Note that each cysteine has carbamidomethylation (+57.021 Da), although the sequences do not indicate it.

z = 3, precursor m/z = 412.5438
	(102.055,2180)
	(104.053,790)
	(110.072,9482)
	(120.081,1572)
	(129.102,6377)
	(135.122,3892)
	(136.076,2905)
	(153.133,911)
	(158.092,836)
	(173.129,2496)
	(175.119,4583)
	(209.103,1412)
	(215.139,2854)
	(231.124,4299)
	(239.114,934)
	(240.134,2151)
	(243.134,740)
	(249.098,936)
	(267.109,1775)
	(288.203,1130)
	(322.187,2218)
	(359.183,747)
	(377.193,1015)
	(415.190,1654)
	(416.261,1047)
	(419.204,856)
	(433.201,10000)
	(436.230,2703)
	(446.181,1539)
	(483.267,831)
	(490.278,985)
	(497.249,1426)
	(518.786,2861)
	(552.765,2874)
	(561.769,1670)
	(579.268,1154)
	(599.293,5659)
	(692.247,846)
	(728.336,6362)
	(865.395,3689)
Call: LEKHEYNFR
Est. probability: 99%
Chemical formula: C56H82N16O16; Error: +0.1 ppm; Share of listed intensity explained: 66%; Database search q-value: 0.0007; Peptide ends: one end was not made by the enzyme; Order not shown by the fragments: none
Peak assignments: 433.201 is y6 2+, 110.072 is immonium H, 728.336 is y5, 599.293 is y4, 175.119 is y1, 865.395 is y6, 136.076 is immonium Y, 552.765 is y8-H2O 2+, 215.139 is a2, 436.230 is y3, 322.187 is y2, 102.055 is immonium E, 267.109 is HE internal, 561.769 is y8 2+, 120.081 is immonium F, 497.249 is y7 2+, 490.278 is b4-H2O, 249.098 is HE-H2O internal, 239.114 is HE-CO internal, 419.204 is y3-NH3, 158.092 is y1-NH3, 243.134 is b2

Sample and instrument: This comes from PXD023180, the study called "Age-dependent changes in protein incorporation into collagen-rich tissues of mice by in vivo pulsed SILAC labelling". Organism(s): Mus musculus. Sample conditions: treatment: pulsed SILAC heavy lysine diet. Digestion enzyme: trypsin. The fragmentation method was HCD.